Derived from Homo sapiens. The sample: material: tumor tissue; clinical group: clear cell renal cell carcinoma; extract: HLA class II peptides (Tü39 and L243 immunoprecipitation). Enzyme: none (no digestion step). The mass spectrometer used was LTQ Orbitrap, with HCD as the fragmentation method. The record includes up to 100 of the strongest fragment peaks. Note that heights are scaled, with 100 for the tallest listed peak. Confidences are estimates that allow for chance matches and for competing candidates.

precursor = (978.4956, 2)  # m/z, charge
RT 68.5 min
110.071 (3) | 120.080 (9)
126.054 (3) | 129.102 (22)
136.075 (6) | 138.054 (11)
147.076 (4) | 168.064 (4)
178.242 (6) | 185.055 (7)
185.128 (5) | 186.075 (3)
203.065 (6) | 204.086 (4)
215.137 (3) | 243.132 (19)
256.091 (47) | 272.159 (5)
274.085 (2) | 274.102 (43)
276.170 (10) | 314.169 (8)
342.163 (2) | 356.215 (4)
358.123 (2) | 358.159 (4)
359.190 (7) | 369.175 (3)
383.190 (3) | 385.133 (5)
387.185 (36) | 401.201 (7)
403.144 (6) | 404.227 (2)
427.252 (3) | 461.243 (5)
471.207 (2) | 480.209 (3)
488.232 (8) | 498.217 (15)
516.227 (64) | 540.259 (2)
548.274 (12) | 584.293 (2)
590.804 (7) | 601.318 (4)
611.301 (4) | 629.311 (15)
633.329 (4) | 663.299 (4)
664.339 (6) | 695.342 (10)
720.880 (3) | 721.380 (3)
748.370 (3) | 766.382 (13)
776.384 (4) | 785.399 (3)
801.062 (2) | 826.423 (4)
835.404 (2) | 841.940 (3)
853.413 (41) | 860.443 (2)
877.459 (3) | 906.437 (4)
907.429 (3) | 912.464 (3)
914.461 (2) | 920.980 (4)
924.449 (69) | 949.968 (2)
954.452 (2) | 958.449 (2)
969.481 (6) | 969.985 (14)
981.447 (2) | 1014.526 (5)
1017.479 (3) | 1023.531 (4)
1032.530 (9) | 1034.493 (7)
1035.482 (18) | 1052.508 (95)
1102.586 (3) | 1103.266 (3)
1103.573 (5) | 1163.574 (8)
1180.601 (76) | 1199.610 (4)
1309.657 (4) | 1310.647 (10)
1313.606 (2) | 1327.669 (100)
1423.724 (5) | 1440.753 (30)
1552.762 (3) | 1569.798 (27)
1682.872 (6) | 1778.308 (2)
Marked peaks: {"120.08": "imm(F)", "147.08": "y1", "185.06": "b2-H2O", "185.13": "internal AL", "203.07": "b2", "215.14": "internal LE-CO", "243.13": "internal LE", "256.09": "b3-H2O", "272.16": "internal SAL", "274.10": "b3", "276.17": "internal FK", "314.17": "internal ALE", "356.22": "internal LEI", "359.19": "a4", "369.18": "b4-H2O", "387.19": "b4", "401.20": "internal SALE", "404.23": "internal FKQ", "427.25": "internal ALEI", "461.24": "y4", "488.23": "a5", "498.22": "b5-H2O", "516.23": "b5", "548.27": "y5", "590.80": "y11^2", "601.32": "a6", "611.30": "b6-H2O", "629.31": "b6", "664.34": "y12^2", "695.34": "y6", "720.88": "y13^2", "721.38": "y13^2+i", "748.37": "b14^2", "766.38": "y7", "776.38": "b7", "785.40": "y14^2", "826.42": "b15^2", "835.40": "y8-H2O", "841.94": "y15^2", "853.41": "y8", "877.46": "y16^2", "906.44": "y9-H2O", "907.43": "y9-NH3", "912.46": "y17-NH3^2", "920.98": "y17^2", "924.45": "y9", "969.48": "p-H2O^2", "969.99": "p-NH3^2", "1014.53": "b9-H2O", "1032.53": "b9", "1034.49": "y10-H2O", "1035.48": "y10-NH3", "1052.51": "y10", "1103.57": "b10", "1163.57": "y11-NH3", "1180.60": "y11", "1309.66": "y12-H2O", "1310.65": "y12-NH3", "1327.67": "y12", "1423.72": "y13-NH3", "1440.75": "y13", "1552.76": "y14-NH3", "1569.80": "y14", "1682.87": "y15"}
Proposed peptide: DSALEIFKQASAFSRASQ (prob. 0.99)
Modifications: none
Calculated mass: 1954.9749 Da
Precursor mass error: +0.9 ppm
Explained intensity: 88%
Bond coverage: 16 of 17
Species: Homo sapiens
Precursor neutral mass: 1954.977 Da
Order taken from the database: A16-S17